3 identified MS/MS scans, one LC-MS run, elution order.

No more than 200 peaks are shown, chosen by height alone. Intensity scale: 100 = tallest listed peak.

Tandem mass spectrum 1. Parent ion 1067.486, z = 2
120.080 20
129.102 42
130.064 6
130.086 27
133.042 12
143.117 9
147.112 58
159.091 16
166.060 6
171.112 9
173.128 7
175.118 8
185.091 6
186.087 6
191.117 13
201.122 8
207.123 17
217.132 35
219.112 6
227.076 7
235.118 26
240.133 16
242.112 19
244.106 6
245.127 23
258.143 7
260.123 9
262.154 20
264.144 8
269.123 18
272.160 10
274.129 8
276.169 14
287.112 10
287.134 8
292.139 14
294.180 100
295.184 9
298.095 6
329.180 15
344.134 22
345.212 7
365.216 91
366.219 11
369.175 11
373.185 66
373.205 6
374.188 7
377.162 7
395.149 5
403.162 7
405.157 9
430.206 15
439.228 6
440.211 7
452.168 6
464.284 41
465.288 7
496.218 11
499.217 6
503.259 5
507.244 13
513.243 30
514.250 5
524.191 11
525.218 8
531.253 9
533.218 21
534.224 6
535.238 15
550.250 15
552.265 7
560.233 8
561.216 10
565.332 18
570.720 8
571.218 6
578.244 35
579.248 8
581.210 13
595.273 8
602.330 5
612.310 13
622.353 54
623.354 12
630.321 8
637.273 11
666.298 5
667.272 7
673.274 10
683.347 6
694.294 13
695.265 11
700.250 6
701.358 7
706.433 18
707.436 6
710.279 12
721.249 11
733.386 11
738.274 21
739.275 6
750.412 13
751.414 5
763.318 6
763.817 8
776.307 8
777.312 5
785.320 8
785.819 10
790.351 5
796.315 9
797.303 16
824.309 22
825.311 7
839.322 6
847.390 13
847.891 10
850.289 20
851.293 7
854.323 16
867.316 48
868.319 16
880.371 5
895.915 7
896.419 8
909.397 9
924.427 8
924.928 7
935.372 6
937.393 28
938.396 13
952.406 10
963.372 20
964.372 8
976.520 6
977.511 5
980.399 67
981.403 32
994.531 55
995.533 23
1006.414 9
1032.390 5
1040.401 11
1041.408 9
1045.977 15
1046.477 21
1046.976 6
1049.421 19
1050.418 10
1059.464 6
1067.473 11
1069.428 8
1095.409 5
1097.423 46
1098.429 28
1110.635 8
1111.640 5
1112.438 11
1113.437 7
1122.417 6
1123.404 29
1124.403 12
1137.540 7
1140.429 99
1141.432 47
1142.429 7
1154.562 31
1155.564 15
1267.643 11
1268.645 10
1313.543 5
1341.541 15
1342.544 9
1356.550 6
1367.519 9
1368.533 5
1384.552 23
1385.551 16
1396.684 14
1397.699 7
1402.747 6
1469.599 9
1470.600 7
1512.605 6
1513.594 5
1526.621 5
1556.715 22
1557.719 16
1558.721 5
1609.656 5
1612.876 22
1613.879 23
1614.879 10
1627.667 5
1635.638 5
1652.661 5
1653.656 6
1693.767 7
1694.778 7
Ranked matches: {"[Carbamyl]-GWGPHC[Carbamidomethyl]EIC[Carbamidomethyl]PFQGTVAFK": 0.99}
Calculated mass: 2132.9561 Da | Cleavages seen: 15 of 17 | From protein: Fibrillin-1 (FBN1, P35555) | Protein positions: 2370-2387 | Precursor neutral mass: 2132.957 Da
Peak identities: y2 (294.180), b9 (1140.429), y3 (365.216), b8 (980.399), internal PFQ (373.185), y1 (147.112), y9 (994.531), y6 (622.353), b7 (867.316), b9 iso1 (1141.432), y1-18 (129.102), y4 (464.284), b5 (578.244), internal PF-28 (217.132), b8 iso1 (981.403), y10 (1154.562), y1-17 (130.086), internal PH (235.118), b11 (1384.552), y9 iso1 (995.533), internal PF (245.127), y13 (1556.715), b3 (344.134), internal C[Carbamidomethyl]PFQ (533.218), b6 (738.274), immonium F (120.080), internal QGT-18 (269.123), y5 (565.332), internal PH-28 (207.123), internal PHC[Carbamidomethyl]EIC[Carbamidomethyl] (797.303), b7 iso1 (868.319), internal GTV-18 (240.133), immonium W (159.091), y13 iso1 (1557.719), b11 iso1 (1385.551), internal GTVA (329.180), internal PFQG (430.206), a5 (550.250), y10 iso1 (1155.564), internal GPH (292.139), y12 (1396.684), y2-18 (276.169), y14^2 (847.390), internal AF-28 (191.117), y7 (750.412), a6 (710.279), y6 iso1 (623.354), immonium C(cam) (133.042), y7-17 (733.386), internal PHC[Carbamidomethyl]EI (637.273), y3 iso1 (366.219), y11 (1267.643), internal PHC[Carbamidomethyl]E (524.191), a9 (1112.438), prec^2 (1067.473), internal TVA (272.160), b2 (287.112), y14^2 iso1 (847.891), y11 iso1 (1268.645), a8 (952.406), b13^2 iso1 (785.819), internal PFQGT (531.253), y2 iso1 (295.184), internal C[Carbamidomethyl]PF (405.157), internal VA (171.112), internal VA-28 (143.117), internal PFQGTV (630.321), internal QGT (287.134), b9^2 (570.720), b13-18^2 (776.307), b5 iso1 (579.248), internal TV (201.122), y16^2 (924.427), y15^2 iso1 (896.419), b13^2 (785.320), b5-18 (560.233), y12 iso1 (1397.699), y15^2 (895.915), a9 iso1 (1113.437), b9 iso2 (1142.429), y14 (1693.767), internal PFQ iso1 (374.188), internal C[Carbamidomethyl]EI (403.162), y4 iso1 (465.288), y14 iso1 (1694.778), y10-17 (1137.540), internal GTV (258.143), internal TV-28 (173.128), y16^2 iso1 (924.928), internal QG (186.087), a7 (839.322), b14-17 (1653.656), internal C[Carbamidomethyl]PFQ iso1 (534.224), b12 (1512.605), internal GPHC[Carbamidomethyl] (452.168), internal AF (219.112), b9-18 (1122.417), b9^2 iso1 (571.218), a11 (1356.550), internal WG (244.106), b6 iso1 (739.275), y9-18 (976.520), internal HC[Carbamidomethyl] (298.095), b14-18 (1652.661), internal PHC[Carbamidomethyl] (395.149), y9-17 (977.511), y13 iso2 (1558.721), y7 iso1 (751.414)

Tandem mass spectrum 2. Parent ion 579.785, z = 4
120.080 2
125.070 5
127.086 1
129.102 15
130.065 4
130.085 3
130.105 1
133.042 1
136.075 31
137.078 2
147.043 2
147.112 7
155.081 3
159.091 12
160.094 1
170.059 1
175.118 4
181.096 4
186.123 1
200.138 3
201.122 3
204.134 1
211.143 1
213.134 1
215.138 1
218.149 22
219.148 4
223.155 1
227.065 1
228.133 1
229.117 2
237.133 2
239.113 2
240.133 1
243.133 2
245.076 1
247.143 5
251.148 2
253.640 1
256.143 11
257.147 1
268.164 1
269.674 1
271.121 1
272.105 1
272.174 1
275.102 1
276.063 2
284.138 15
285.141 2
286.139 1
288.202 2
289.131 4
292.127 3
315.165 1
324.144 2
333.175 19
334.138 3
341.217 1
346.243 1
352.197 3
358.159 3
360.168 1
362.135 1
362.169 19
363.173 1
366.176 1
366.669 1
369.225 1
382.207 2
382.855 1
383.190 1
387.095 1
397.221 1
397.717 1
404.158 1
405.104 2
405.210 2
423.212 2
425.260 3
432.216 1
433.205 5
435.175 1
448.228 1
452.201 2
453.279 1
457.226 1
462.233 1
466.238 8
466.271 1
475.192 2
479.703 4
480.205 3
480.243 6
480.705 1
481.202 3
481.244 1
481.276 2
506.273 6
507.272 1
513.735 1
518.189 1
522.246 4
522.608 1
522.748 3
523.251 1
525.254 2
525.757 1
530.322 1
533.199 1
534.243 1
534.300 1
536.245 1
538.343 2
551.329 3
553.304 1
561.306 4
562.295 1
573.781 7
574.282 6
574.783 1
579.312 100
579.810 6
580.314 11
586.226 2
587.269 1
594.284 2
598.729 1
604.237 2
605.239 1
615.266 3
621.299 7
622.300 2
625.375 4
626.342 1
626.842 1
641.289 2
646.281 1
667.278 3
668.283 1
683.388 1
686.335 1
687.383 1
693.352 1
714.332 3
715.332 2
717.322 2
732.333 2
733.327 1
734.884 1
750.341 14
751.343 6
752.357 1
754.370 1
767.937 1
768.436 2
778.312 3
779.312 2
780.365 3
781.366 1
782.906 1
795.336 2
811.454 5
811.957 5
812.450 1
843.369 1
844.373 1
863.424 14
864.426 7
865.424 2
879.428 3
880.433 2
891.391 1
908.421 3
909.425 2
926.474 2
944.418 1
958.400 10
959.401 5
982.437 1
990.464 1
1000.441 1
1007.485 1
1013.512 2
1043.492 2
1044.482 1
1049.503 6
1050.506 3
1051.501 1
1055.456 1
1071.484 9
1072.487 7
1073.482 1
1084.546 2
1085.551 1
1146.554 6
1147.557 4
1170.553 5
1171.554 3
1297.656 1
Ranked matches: {"YQWHVEDLVPWIEDC[Carbamidomethyl]KAK": 0.99}
Calculated mass: 2315.1045 Da | Cleavages seen: 15 of 17 | From protein: Microtubule-actin cross-linking factor 1, isoforms 1/2/3/4/5 (MACF1, Q9UPN3) | Protein positions: 4913-4930 | Precursor neutral mass: 2315.111 Da
Peak identities: immonium Y (136.075), y2 (218.149), y1-18 (129.102), internal PW (284.138), y7 (863.424), y6 (750.341), immonium W (159.091), internal PW-28 (256.143), b7 (958.400), b8 (1071.484), b8 iso1 (1072.487), y1 (147.112), y9^2 (573.781), y5 (621.299), y7 iso1 (864.426), y4 (506.273), y9 (1146.554), y8 (1049.503), y9^2 iso1 (574.282), y6 iso1 (751.343), b9 (1170.553), b7 iso1 (959.401), internal C[Carbamidomethyl]K (289.131), b7^2 (479.703), y9 iso1 (1147.557), b5 (714.332), b9 iso1 (1171.554), y1-17 (130.085), y2-18 (200.138), b4 (615.266), b7^2 iso1 (480.205), b2 (292.127), internal HVED (481.202), y8 iso1 (1050.506), internal EDL (358.159), y2-17 (201.122), y6-18 (732.333), internal WH (324.144), internal DC[Carbamidomethyl] (276.063), y5 iso1 (622.300), internal IE (243.133), internal EDC[Carbamidomethyl] (405.104), a8 (1043.492), internal HV (237.133), internal DC[Carbamidomethyl]KA (475.192), internal QWH (452.201), y7 iso2 (865.424), y7-18^2 (423.212), internal VE (229.117), internal PW iso1 (285.141), internal PWIED (641.289), y8^2 (525.254), b5 iso1 (715.332), immonium Y iso1 (137.078), y6-18^2 (366.669), internal EDC[Carbamidomethyl]-18 (387.095), internal IE-28 (215.138), internal ED (245.076), b6 (843.369), b8 iso2 (1073.482), y9^2 iso2 (574.783), y3 (346.243), immonium W iso1 (160.094), internal C[Carbamidomethyl]KA (360.168), a5 (686.335), internal DC[Carbamidomethyl]K (404.158), y7^2 (432.216), internal PW-28 iso1 (257.147), b8^2 (536.245), immonium C(cam) (133.042), y8^2 iso1 (525.757), y9^3 (382.855), y4 iso1 (507.272), internal EDC[Carbamidomethyl]K (533.199), y1-18 iso1 (130.105), internal IEDC[Carbamidomethyl] (518.189), b2-17 (275.102), y9^3 iso1 (383.190), y4^2 (253.640), a4 (587.269), y8 iso2 (1051.501), b6 iso1 (844.373), internal PWI (397.221), internal ED-18 (227.065), internal VEDL (457.226), internal HVE (366.176), b7^2 iso2 (480.705)

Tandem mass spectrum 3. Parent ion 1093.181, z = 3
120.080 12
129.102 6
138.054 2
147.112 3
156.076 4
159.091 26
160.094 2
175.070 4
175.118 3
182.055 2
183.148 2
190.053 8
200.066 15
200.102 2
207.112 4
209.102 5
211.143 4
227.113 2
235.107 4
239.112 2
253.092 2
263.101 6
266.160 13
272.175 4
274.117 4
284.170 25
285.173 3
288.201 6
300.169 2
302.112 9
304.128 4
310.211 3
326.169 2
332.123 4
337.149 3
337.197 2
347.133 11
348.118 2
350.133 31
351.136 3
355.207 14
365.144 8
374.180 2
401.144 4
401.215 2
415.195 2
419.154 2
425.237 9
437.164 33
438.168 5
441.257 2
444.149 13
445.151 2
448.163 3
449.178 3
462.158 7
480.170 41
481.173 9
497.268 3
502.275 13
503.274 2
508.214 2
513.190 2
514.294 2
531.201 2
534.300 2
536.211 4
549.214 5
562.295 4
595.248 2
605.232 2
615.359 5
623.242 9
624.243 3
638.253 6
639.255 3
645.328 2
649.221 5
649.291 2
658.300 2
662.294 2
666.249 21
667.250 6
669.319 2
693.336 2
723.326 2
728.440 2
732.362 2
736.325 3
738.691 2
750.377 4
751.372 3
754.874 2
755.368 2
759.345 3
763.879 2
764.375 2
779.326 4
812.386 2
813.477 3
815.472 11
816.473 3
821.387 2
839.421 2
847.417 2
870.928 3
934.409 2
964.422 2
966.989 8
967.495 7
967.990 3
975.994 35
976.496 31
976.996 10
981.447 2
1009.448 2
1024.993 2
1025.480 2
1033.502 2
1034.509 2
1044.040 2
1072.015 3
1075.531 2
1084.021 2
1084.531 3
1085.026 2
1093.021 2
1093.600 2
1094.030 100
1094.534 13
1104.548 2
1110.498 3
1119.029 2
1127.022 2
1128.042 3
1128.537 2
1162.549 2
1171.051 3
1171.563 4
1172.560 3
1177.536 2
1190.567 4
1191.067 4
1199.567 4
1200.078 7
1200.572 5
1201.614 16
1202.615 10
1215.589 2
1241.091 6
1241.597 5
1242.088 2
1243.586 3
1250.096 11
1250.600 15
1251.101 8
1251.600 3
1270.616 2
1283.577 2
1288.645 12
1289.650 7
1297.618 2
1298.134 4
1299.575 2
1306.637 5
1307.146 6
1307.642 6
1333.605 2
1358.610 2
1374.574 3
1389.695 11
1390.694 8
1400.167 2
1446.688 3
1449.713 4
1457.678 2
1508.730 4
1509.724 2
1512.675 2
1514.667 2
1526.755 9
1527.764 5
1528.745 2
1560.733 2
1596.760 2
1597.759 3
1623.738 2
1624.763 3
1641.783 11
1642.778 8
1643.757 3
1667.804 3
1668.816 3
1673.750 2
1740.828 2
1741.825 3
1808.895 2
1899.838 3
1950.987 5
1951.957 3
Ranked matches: {"[Carbamyl]-SSFDWLTGSSTDPLVDHTSPSSDSLLFAHK": 0.99}
Calculated mass: 3276.5211 Da | Cleavages seen: 22 of 29 | From protein: DNA-dependent protein kinase catalytic subunit (PRKDC, P78527) | Protein positions: 2654-2683 | Precursor neutral mass: 3276.521 Da
Peak identities: b4 (480.170), y18^2 (975.994), y18^2 iso1 (976.496), internal SFD (350.133), immonium W (159.091), y2 (284.170), b5 (666.249), y11 (1201.614), y24^2 iso1 (1250.600), b2-18 (200.066), y3 (355.207), y4 (502.275), y2-18 (266.160), y12 (1288.645), immonium F (120.080), y24^2 (1250.096), y13 (1389.695), y7 (815.472), y15 (1641.783), b3-18 (347.133), y18^2 iso2 (976.996), y11 iso1 (1202.615), internal DPLV (425.237), y14 (1526.755), internal DW (302.112), b4 iso1 (481.173), y13 iso1 (1390.694), y15 iso1 (1642.778), y18-18^2 (966.989), y24^2 iso2 (1251.101), b3 (365.144), y12 iso1 (1289.650), y23^2 iso1 (1200.078), b4-18 (462.158), y18-18^2 iso1 (967.495), b5 iso1 (667.250), y1-18 (129.102), y25^2 iso1 (1307.146), y24-18^2 (1241.091), y25^2 iso2 (1307.642), a5 (638.253), internal FD (263.101), internal AH (209.102), y24-18^2 iso1 (1241.597), y5 (615.359), y23^2 iso2 (1200.572), y25^2 (1306.637), y14 iso1 (1527.764), y18 (1950.987), y23-18^2 (1190.567), internal SS (175.070), internal SF (235.107), y23-18^2 iso1 (1191.067), b6 (779.326), internal PL (211.143), internal WL-28 (272.175), internal PLVDH (562.295), y25-17^2 (1298.134), internal SFD-18 (332.123), internal DW-28 (274.117), y23^2 (1199.567), internal SFDW (536.211), y14-18 (1508.730), internal SF-28 (207.112), internal SFD iso1 (351.136), a3 (337.149), y7 iso1 (816.473), y2 iso1 (285.173), y16 iso1 (1741.825), y20^2 iso1 (1084.531), y15-17 (1624.763), internal FDW (449.178), y1 (147.112), y24^2 iso3 (1251.600), y18-18^2 iso2 (967.990), internal PLV (310.211), a5 iso1 (639.255), y22^2 (1171.051), y16^2 (870.928), y14^2 (763.879), y15^2 (821.387), y4 iso1 (503.274), y20^2 (1084.021), internal DWL (415.195), y16 (1740.828), internal DH (253.092), internal PL-28 (183.148), internal DPL (326.169), internal HT (239.112), immonium W iso1 (160.094), y19-17^2 (1024.993), internal WL (300.169), y19^2 (1033.502), y14-18 iso1 (1509.724), y14^2 iso1 (764.375), y20^2 iso2 (1085.026), y14-18^2 (754.874), y21-17^2 (1119.029), y3-18 (337.197), y6 (728.440), y22-17^2 (1162.549), y15-18^2 (812.386), internal WLT (401.215)

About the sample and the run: Sample origin: Homo sapiens. The sample: clinical group: histologically normal; time: fetal; material: testis; extract: basic reversed-phase peptide fractionation; method: basic reversed-phase fractionation, LTQ Orbitrap Elite; fraction: 24. Digestion was done with trypsin. The spectra were recorded with HCD fragmentation.